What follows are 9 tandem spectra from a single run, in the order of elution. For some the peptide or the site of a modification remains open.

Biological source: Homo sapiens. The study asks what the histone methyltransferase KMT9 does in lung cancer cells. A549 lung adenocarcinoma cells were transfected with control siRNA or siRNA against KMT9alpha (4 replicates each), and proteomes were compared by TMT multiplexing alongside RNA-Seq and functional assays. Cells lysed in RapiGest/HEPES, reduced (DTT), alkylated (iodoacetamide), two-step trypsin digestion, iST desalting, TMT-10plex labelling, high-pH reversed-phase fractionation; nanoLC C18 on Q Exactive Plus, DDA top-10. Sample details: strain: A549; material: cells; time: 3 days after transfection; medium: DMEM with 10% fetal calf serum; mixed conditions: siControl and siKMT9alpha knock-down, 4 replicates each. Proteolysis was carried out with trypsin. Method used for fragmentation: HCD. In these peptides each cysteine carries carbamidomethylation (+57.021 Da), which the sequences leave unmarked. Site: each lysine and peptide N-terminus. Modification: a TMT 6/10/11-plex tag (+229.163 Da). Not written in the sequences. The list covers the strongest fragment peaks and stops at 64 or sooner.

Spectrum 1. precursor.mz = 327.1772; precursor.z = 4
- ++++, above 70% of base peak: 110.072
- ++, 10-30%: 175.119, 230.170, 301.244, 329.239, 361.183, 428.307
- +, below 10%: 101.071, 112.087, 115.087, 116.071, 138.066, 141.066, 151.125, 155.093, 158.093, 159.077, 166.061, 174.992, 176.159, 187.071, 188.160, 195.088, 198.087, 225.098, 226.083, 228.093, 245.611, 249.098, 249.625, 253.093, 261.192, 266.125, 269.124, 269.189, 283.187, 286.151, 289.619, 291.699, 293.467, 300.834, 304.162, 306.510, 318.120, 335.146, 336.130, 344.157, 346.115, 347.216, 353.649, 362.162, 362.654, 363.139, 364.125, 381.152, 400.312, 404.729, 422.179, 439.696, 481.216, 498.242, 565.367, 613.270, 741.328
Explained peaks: 175.119 y1, 304.162 y2, 361.183 y3, 498.242 y4, 249.625 y4++, 613.270 y5, 741.328 y6, 439.696 y7++, 293.467 y7+++, 329.239 b1, 428.307 b2, 565.367 b3, 283.187 b3++, 347.216 b4++, 404.729 b5++, 158.093 y1-NH3, 286.151 y2-H2O, 344.157 y3-NH3, 481.216 y4-NH3, 362.162 y6-H2O++, 362.654 y6-NH3++, 301.244 a1, 400.312 a2, 159.077 internal-GE-CO, 187.071 internal-GE, 195.088 internal-HG, 225.098 internal-N(+0.98)H-CO, 253.093 internal-N(+0.98)H, 266.125 internal-HQ, 381.152 internal-HQN(+0.98), 101.071 Imm-Q, 110.072 Imm-H, 112.087 Imm-R-NH3, 230.170 intact tag
Interpretation: VVHQN(+0.98)HGER
Assignment confidence: very high, 99%
PTMs: deamidation on N5
Organism: Homo sapiens

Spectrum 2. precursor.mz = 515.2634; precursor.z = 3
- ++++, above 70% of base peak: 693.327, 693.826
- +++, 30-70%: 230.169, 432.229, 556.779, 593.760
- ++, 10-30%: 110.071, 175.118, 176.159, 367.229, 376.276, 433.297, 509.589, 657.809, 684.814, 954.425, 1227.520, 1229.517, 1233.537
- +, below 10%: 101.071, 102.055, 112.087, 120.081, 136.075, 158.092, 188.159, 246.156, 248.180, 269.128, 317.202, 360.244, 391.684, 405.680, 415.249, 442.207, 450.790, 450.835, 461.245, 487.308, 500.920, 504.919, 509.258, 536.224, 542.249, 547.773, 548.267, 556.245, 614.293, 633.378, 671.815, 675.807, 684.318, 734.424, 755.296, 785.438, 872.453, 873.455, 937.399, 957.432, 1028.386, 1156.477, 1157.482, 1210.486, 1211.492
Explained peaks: no ion series assigned
Interpretation: unknown

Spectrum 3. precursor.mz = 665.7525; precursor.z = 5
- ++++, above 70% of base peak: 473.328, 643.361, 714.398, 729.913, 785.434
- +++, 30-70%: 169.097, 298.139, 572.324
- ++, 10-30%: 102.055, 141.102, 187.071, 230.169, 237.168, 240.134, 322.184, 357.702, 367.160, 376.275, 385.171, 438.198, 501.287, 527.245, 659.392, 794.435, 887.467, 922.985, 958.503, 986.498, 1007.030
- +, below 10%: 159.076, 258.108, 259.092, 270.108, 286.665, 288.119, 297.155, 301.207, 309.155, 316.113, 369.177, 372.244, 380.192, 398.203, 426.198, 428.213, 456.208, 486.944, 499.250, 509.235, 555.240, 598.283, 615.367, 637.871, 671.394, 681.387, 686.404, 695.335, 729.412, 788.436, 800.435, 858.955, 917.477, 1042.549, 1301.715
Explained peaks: 376.275 y1, 473.328 y2, 237.168 y2++, 659.392 y4, 788.436 y5, 917.477 y6, 637.871 y7++, 681.387 y8++, 729.913 y9++, 486.944 y9+++, 794.435 y10++, 858.955 y11++, 887.467 y12++, 922.985 y13++, 958.503 y14++, 1007.030 y15++, 1042.549 y16++, 301.207 b1, 372.244 b2, 501.287 b3, 572.324 b4, 643.361 b5, 714.398 b6, 785.434 b7, 615.367 a5, 686.404 a6, 141.102 internal-AP-CO, 159.076 internal-SA, 169.097 internal-AP, 187.071 internal-GE, 240.134 internal-AAP, 258.108 internal-AGE, 259.092 internal-EE, 270.108 internal-AES-H2O, 288.119 internal-AES, 297.155 internal-PAAG, 298.139 internal-PAE, 316.113 internal-GEE, 369.177 internal-APAE, 385.171 internal-PAES, 426.198 internal-PAAGE, 456.208 internal-PAESA, 527.245 internal-PAESAA, 555.240 internal-PAAGEE, 671.394 internal-EPSK, 800.435 internal-PSKEE, 102.055 Imm-E, 230.169 intact tag
Interpretation: AAEAAAAPAESAAPAAGEEPSKEEGEPK with an M+1 precursor
Assignment confidence: high, 90%
PTMs: only the fixed ones

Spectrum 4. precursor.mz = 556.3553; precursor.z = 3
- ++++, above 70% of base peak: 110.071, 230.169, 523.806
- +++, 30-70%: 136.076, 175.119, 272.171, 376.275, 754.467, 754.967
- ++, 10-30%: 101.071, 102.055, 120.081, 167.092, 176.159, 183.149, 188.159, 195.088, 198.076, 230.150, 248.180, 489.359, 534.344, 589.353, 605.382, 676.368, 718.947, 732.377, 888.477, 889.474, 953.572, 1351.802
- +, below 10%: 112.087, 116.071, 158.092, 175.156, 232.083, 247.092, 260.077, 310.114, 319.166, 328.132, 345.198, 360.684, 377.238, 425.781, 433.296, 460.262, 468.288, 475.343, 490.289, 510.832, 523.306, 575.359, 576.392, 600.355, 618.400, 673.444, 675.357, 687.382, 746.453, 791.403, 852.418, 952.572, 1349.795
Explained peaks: 376.275 y1, 489.359 y2, 618.400 y3, 468.288 b4++, 589.353 b6++, 101.071 Imm-Q, 102.055 Imm-E, 136.076 Imm-Y, 230.169 intact tag
Interpretation: KYQGLEIK with an M+1 precursor
Assignment confidence: low, 60%

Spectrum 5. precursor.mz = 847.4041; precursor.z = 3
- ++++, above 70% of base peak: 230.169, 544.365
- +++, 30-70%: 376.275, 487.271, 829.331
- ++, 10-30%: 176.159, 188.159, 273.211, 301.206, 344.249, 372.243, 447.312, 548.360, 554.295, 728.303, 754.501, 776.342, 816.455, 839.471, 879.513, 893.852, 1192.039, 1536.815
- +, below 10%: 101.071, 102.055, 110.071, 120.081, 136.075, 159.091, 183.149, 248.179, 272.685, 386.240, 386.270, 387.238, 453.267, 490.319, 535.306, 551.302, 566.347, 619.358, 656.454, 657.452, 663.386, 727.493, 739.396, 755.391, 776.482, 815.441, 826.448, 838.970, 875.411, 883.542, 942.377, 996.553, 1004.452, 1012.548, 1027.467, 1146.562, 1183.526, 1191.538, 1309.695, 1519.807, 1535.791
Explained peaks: 376.275 y1, 447.312 y2, 544.365 y3, 272.685 y3++, 657.452 y4, 754.501 y5, 883.542 y6, 1027.467 y15++, 301.206 b1, 372.243 b2, 487.271 b3, 776.342 b5, 875.411 b6, 1004.452 b7, 273.211 a1, 344.249 a2, 101.071 Imm-Q, 102.055 Imm-E, 159.091 Imm-W, 230.169 intact tag
Interpretation: AADCEVEQWDSDEPIPAK + a sodium ion in place of a proton (+21.982 Da) (site open)
Assignment confidence: high, 90%
Organism: Homo sapiens

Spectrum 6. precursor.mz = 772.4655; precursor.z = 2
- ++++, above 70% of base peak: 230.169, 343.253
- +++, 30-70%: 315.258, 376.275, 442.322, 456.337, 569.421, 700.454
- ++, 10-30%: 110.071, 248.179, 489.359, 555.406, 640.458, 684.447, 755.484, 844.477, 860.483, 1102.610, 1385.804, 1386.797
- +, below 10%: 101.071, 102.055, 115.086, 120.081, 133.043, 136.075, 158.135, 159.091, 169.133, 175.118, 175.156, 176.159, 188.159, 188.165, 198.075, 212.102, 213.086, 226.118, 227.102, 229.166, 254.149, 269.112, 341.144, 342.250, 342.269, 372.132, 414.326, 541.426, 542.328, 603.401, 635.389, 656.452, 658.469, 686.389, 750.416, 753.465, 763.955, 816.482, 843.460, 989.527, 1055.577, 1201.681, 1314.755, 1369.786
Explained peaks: 376.275 y1, 489.359 y2, 603.401 y3, 700.454 y4, 860.483 y5, 989.527 y6, 1102.610 y7, 1201.681 y8, 343.253 b1, 442.322 b2, 555.406 b3, 684.447 b4, 844.477 b5, 1055.577 b7, 843.460 y5-NH3, 315.258 a1, 414.326 a2, 656.452 a4, 816.482 a5, 763.955 parent-NH3++, 212.102 internal-PN, 372.132 internal-CPN, 102.055 Imm-E, 133.043 Imm-C(cam), 230.169 intact tag
Interpretation: LVLECPNLK
Assignment confidence: very high, 99%
PTMs: only the fixed ones
Organism: Homo sapiens

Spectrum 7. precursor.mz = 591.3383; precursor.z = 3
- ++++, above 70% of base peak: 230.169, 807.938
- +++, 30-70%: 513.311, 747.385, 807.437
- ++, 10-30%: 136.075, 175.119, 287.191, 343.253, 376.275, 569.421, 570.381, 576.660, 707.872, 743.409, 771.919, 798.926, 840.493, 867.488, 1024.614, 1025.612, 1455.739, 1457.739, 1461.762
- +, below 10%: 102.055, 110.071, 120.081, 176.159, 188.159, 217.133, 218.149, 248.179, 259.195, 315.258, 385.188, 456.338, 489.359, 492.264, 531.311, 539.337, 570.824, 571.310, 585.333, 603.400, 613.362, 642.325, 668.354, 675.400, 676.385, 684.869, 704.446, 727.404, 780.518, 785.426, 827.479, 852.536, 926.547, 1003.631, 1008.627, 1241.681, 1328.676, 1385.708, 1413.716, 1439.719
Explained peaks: no ion series assigned
Interpretation: not identified

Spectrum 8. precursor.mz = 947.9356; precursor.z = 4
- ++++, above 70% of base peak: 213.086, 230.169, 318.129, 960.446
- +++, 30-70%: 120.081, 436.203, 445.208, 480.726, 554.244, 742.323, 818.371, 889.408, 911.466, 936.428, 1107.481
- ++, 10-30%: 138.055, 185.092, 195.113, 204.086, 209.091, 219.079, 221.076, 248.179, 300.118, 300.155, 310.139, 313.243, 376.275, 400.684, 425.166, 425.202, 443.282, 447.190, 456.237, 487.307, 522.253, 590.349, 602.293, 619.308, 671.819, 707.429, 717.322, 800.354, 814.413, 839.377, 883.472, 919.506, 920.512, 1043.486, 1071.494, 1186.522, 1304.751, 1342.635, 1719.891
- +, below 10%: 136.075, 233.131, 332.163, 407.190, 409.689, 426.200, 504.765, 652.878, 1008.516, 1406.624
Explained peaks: 221.076 y2, 318.129 y3, 742.323 y7, 839.377 y8, 936.428 y9, 602.293 b3, 717.322 b4, 818.371 b5, 889.408 b6, 960.446 b7, 1107.481 b8, 1406.624 b11, 300.118 y3-H2O, 800.354 b5-H2O, 1043.486 b8-CH4SO, 1342.635 b11-CH4SO, 300.155 internal-LAD, 310.139 internal-PPD, 332.163 internal-AM(+15.99)L, 425.166 internal-PPDD, 425.202 internal-PPTE, 447.190 internal-M(+15.99)LAD, 522.253 internal-PPPTE, 619.308 internal-PPPPTE, 814.413 internal-PDDEK, 911.466 internal-PPDDEK, 120.081 Imm-F, 230.169 intact tag
Interpretation: EQDDTAAM(+15.99)LADFIDCPPDDEKPPPPTEPDS with an M+1 precursor
Assignment confidence: high, 90%
PTMs: oxidation on M8
Organism: Homo sapiens

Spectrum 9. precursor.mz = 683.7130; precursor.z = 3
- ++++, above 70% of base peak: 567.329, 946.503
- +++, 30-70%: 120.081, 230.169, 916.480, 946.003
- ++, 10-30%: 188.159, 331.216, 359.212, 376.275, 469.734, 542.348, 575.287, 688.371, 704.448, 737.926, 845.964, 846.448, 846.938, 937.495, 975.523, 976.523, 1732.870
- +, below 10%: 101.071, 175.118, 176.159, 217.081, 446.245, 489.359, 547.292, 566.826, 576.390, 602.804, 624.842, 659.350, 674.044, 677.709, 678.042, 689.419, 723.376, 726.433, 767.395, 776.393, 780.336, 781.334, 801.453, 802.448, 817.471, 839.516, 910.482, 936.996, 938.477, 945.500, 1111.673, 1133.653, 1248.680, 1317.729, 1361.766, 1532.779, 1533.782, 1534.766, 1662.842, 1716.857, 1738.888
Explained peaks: no ion series assigned
Interpretation: unknown